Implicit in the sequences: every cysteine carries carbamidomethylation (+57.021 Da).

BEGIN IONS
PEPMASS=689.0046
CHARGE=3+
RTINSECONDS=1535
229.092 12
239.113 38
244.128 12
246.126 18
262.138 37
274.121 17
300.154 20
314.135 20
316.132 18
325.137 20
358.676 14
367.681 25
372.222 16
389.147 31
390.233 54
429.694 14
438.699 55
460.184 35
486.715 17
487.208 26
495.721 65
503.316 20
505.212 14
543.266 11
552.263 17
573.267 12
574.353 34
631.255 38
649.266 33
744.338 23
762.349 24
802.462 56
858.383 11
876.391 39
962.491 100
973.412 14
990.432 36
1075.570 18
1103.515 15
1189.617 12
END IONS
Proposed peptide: HTHEGSINNLCLDAIKDK, confident
PTMs: only the fixed ones
Monoisotopic mass: 2064.0058 Da
Mass error: -6.7 ppm
Backbone bonds with an ion: 12 of 17
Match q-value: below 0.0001
Protein match: Argininosuccinate lyase (argH, A5FED6)
Protein's organism: Flavobacterium johnsoniae
Order not fixed by the main ion series: H1-T2, H3-E4, G5-S6, L12-D13, D17-K18
Identified fragments:
y(8)	962.491
b(9)^2	495.721
y(7)	802.462
b(8)^2	438.699
y(3)	390.233
b(8)	876.391
b(6)-H2O	631.255
b(2)	239.113
y(2)	262.138
b(9)	990.432
CLDA internal	460.184
y(5)	574.353
b(6)	649.266
CLD internal	389.147
b(7)	762.349
b(7)-H2O	744.338
LDA internal	300.154
b(6)^2	325.137
y(4)	503.316
LC-CO internal	246.126
y(9)	1075.570
b(6)-H2O^2	316.132
b(10)^2	552.263
b(9)-H2O^2	486.715
LC internal	274.121
y(3)-H2O	372.222
b(10)	1103.515
b(4)	505.212
b(8)-H2O^2	429.694
b(9)-NH3	973.412
NN internal	229.092
y(10)	1189.617
y(2)-H2O	244.128
b(8)-H2O	858.383

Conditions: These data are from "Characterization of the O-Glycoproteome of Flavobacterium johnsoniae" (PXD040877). The sample material stems from Flavobacterium johnsoniae UW101. Sample details: strain: UW101; material: soluble fraction; extract: SDS-PAGE gel bands, trypsin digest. Digestion: trypsin. Instrument of acquisition: Orbitrap Fusion Lumos.